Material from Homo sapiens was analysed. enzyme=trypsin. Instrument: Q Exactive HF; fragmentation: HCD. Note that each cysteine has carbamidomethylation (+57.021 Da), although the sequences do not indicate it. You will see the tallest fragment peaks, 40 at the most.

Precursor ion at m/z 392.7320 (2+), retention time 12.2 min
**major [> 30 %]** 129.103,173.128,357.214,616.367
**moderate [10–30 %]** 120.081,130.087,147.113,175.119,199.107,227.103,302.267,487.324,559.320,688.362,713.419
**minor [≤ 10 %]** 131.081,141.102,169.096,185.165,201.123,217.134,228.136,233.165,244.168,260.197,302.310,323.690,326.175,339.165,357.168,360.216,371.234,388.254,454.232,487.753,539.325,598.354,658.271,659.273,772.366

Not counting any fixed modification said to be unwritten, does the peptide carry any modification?
No, none.

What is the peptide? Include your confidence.
APEVQLK
Conf.: 99%

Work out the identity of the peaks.
357.21 → y6^2
616.37 → y5
129.10 → y1-H2O
487.32 → y4
147.11 → y1
713.42 → y6
199.11 → int. PE-CO
130.09 → y1-NH3
227.10 → int. PE
260.20 → y2
454.23 → int. PEVQ
141.10 → a2
598.35 → y5-H2O
388.25 → y3
169.10 → b2
244.17 → y4^2
228.14 → int. VQ

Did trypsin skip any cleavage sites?
The peptide contains none.

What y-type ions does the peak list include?
y1, y2, y3, y4, y5 and y6.

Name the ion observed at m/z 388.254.
The ion at m/z 388.254 is y3, corresponding to the last 3 residues (QLK), charge 1+.

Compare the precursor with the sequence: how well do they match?
Error in ppm: +0.5 (calculated m/z 392.7318).